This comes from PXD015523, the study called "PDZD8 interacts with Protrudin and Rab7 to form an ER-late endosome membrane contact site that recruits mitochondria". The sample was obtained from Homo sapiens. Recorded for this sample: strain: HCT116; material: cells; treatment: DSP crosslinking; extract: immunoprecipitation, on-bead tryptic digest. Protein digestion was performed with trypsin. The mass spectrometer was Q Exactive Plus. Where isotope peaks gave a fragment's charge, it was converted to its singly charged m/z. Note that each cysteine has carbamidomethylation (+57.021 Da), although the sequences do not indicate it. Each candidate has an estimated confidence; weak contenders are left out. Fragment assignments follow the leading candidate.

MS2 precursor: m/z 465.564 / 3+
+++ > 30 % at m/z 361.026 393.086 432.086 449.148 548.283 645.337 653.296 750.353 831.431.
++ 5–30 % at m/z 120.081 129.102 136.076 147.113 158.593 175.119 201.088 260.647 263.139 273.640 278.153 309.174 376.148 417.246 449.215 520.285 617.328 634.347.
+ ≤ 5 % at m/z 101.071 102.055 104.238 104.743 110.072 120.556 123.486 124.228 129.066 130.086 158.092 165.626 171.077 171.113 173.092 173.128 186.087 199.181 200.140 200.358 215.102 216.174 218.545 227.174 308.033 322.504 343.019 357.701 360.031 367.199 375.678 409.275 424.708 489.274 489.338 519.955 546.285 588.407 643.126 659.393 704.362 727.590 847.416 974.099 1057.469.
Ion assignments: imm. E (102.055), y1-18 (129.102), y1-17 (130.086), imm. Y (136.076), y1 (147.113), y2 (278.153), y6^2 (375.678), y3-17 (376.148), b3 (449.215), a4 (520.285), b4 (548.283), b5 (645.337), y5 (653.296), y6 (750.353)
Leading candidate: YREVPPPYDMK
Est. probability: 99%
Could also be: -
Calculated mass: 1393.6700 Da; Share of listed intensity explained: 43%; Bond coverage: 6 of 10; Protein match: E3 ubiquitin-protein ligase RBBP6 (RBBP6, Q7Z6E9); Location: 799-809; Taxon: Homo sapiens; Order taken from the database: Y1-E3, P7-D9